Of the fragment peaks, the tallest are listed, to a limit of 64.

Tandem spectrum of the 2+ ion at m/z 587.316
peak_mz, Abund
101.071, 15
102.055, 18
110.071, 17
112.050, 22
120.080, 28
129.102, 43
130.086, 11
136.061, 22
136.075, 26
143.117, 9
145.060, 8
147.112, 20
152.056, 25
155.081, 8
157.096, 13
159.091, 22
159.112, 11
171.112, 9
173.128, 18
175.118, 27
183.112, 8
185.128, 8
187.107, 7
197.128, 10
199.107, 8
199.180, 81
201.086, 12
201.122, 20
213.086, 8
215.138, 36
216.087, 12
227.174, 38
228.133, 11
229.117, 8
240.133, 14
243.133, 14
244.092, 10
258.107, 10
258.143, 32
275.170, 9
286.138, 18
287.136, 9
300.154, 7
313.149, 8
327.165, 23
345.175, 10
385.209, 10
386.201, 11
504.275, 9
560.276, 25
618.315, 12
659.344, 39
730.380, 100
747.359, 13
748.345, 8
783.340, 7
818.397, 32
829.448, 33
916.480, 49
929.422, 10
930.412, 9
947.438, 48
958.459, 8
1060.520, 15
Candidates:
* ILEAENTQQK (fairly confident, 90%)
Elemental formula: C49H84N14O19 | Calculated monoisotopic mass: 1172.6037 Da | Cleavages seen: 8 of 9 | Source protein: Major antigen-like (LOC116302485, A0A6P8ILG1) | Observed mass: 1172.617 Da | Cleavage: one end was not made by the enzyme
Annotated peaks: Imm-Q (101.071); Imm-E (102.055); y1-H2O (129.102); y1-NH3 (130.086); y1 (147.112); a2 (199.180); b2 (227.174); y2-NH3 (258.143); y2 (275.170); y3-NH3 (386.201); y4 (504.275); y5 (618.315); y6 (747.359); y7 (818.397); y8-H2O (929.422); y8-NH3 (930.412); y8 (947.438); y9 (1060.520)

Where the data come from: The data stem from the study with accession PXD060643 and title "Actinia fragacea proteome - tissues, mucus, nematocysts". In terms of species, the sample is from Actinia fragacea. Recorded for this sample: extract: SDT buffer protein extract, trypsin digest. Proteolysis was carried out with trypsin. Mass spectrometer: Q Exactive HF.